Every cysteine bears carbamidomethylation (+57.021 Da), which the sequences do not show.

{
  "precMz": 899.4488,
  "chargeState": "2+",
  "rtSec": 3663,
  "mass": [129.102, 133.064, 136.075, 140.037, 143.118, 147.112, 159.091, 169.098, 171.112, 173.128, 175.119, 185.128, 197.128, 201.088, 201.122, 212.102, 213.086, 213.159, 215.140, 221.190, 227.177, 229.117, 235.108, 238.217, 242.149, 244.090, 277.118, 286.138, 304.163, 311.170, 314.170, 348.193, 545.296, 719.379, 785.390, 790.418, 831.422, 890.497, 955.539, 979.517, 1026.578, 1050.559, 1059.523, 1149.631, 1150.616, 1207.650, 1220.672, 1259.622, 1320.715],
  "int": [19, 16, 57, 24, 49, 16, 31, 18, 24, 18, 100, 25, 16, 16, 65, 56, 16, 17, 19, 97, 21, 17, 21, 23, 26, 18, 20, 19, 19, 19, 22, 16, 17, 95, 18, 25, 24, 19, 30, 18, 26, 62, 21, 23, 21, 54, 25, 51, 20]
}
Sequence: DIPNVAEEVLADLDER
Confidence: very likely, 90%
Modifications: none; Elemental formula: C76H124N20O30
Ions assigned:
m/z 175.12: y1
m/z 201.12: a2
m/z 1259.62: y11
m/z 831.42: y7
m/z 1059.52: y9
m/z 304.16: y2
m/z 311.17: int. PNV
m/z 785.39: y14²⁺
m/z 229.12: b2

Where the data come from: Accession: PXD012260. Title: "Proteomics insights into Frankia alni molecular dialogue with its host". organism=Frankia alni ACN14a. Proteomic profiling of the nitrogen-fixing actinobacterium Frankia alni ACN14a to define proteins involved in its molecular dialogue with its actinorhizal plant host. Conditions of this sample: strain: ACN14a. Cleaved with trypsin. MS instrument: Q Exactive.